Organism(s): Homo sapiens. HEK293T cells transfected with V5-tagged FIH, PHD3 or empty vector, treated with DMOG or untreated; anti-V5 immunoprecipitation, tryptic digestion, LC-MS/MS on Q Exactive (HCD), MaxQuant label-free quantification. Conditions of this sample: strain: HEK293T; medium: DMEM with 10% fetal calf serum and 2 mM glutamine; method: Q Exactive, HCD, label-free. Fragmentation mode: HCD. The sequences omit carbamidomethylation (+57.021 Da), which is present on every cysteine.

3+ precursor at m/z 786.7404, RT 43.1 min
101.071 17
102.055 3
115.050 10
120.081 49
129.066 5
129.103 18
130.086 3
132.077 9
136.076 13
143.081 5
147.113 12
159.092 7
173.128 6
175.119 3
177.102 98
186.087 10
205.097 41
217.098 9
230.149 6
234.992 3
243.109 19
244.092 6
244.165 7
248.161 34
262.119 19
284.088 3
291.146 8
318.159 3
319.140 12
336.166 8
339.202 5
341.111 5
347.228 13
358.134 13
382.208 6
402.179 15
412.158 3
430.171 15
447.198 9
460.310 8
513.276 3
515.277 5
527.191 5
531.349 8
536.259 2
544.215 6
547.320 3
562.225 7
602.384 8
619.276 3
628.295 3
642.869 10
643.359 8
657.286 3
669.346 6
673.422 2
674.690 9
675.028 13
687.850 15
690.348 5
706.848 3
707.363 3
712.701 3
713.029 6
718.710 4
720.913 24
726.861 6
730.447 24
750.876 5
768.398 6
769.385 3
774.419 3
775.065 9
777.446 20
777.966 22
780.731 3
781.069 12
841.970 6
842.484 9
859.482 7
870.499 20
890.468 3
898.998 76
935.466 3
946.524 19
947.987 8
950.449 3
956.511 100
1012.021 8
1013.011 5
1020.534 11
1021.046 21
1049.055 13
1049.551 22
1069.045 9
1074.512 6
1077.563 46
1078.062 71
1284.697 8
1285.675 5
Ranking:
1. GFGGQDGGELRPLQSEGAAALVTK [0.99]
Mods: none
Molecular formula: C101H164N30O35
Monoisotopic mass: 2357.1975 Da
Matched intensity: 77%
Order not fixed by the main ion series: G1-F2, P12-Q14
Matched peaks: y1 (147.113), y2 (248.161), y3 (347.228), y4 (460.310), y5 (531.349), y6 (602.384), y7 (673.422), y8 (730.447), y9 (859.482), y10 (946.524), y13 (1284.697), y13²⁺ (642.869), y14²⁺ (720.913), y15²⁺ (777.446), y16²⁺ (841.970), y17²⁺ (870.499), y18²⁺ (898.998), y19²⁺ (956.511), y20²⁺ (1020.534), y21²⁺ (1049.055), y22²⁺ (1077.563), y22³⁺ (718.710), b2 (205.097), b3 (262.119), b4 (319.140), b5 (447.198), b6 (562.225), b11 (1074.512), b14²⁺ (706.848), y1-H2O (129.103), y1-NH3 (130.086), y2-H2O (230.149), y19-NH3²⁺ (947.987), y20-NH3²⁺ (1012.021), y22-NH3²⁺ (1069.045), b5-NH3 (430.171), b6-H2O (544.215), a2 (177.102), a4 (291.146), prec-H2O³⁺ (780.731), prec-NH3³⁺ (781.069), int(GG) (115.050), int(GA) (129.066), int(AA) (143.081), int(GQ) (186.087), int(GGQ) (243.109), int(QD) (244.092), int(PLQ) (339.202), int(GGQD) (358.134), imm Q (101.071), imm E (102.055), imm F (120.081), y21²⁺ iso1 (1049.551), y22²⁺ iso1 (1078.062)